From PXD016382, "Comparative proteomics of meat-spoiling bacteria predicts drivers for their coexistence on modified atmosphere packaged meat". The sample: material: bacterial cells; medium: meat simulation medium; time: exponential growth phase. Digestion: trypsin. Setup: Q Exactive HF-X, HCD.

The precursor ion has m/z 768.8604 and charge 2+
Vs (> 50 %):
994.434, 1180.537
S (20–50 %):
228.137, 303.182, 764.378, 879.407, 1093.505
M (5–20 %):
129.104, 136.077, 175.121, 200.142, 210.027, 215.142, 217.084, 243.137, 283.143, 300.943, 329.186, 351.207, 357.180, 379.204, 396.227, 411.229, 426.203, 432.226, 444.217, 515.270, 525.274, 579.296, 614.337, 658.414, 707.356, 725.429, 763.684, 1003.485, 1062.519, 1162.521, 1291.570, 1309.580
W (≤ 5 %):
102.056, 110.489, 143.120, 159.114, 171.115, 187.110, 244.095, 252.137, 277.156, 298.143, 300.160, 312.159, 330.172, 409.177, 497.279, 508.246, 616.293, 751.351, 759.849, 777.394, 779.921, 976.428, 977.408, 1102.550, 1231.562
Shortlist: {"GGLESVDN[+0.9840]GQFEGAR": "almost certain"}
Molecular formula: C63H97N19O26 | Bonds covered: 11 of 14 | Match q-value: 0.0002 | Residues the ladder does not order: G1-L3, G13-A14
Assignments:
imm. E	102.06
internal GL-CO	143.12
internal SV-CO	159.11
internal GL	171.12
y1	175.12
internal SV	187.11
a3	200.14
internal LE-CO	215.14
internal ES	217.08
b3	228.14
internal LE	243.14
internal GLE	300.16
y3	303.18
internal LES-H2O	312.16
a4	329.19
internal LES	330.17
b4	357.18
b5-H2O	426.20
y4	432.23
b5	444.22
b6-H2O	525.27
y5	579.30
y6	707.36
parent-H2O²⁺	759.85
y7	764.38
y8	879.41
y9-H2O	976.43
y9-NH3	977.41
y9	994.43
y10	1093.51
y11-H2O	1162.52
y11	1180.54
y12-H2O	1291.57
y12	1309.58